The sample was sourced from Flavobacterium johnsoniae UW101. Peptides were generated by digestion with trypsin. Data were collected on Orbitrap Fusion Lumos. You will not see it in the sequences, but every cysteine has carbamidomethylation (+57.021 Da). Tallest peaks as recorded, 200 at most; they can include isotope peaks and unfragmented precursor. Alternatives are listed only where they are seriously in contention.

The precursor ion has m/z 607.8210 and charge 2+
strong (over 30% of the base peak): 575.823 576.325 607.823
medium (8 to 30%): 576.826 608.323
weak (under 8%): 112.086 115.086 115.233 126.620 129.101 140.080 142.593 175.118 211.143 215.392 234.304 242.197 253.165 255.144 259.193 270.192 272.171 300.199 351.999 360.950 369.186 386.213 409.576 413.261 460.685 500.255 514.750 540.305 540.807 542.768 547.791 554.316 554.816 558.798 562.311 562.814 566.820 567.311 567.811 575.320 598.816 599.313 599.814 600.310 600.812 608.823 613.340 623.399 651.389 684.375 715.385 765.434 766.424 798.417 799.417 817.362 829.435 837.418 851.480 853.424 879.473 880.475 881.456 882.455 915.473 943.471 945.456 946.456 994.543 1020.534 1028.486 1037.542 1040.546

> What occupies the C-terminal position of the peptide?
Arginine [R].

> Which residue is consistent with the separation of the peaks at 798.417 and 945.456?
The step is 147.039; methionine (M) with oxidation has residue mass 147.035 and matches it.

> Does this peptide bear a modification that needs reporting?
Yes, the peptide is modified: oxidation on M3.

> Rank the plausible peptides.
IRM[Oxidation]NAINNPR (almost certain, 99%)

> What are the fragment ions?
575.823 = p-CH4SO²⁺; 576.325 = p-CH4SO²⁺+i; 607.823 = p²⁺; 608.323 = p²⁺+i; 576.826 = p-CH4SO²⁺+2i; 608.823 = p²⁺+2i; 881.456 = y8-CH4SO; 255.144 = y2-NH3; 253.165 = b2-NH3; 798.417 = y7; 879.473 = b8-CH4SO; 272.171 = y2; 599.313 = p-NH3²⁺; 882.455 = y8-CH4SO+i; 598.816 = p-H2O²⁺; 613.340 = y5; 945.456 = y8; 943.471 = b8; 270.192 = b2; 880.475 = b8-CH4SO+i; 765.434 = b7-CH4SO; 500.255 = y4; 175.118 = y1; 684.375 = y6; 599.814 = p-NH3²⁺+i; 542.768 = y9-NH3²⁺; 946.456 = y8+i; 386.213 = y3; 242.197 = a2; 715.385 = b6; 369.186 = y3-NH3; 651.389 = b6-CH4SO; 829.435 = b7; 799.417 = y7+i; 112.086 = imm R-NH3; 915.473 = a8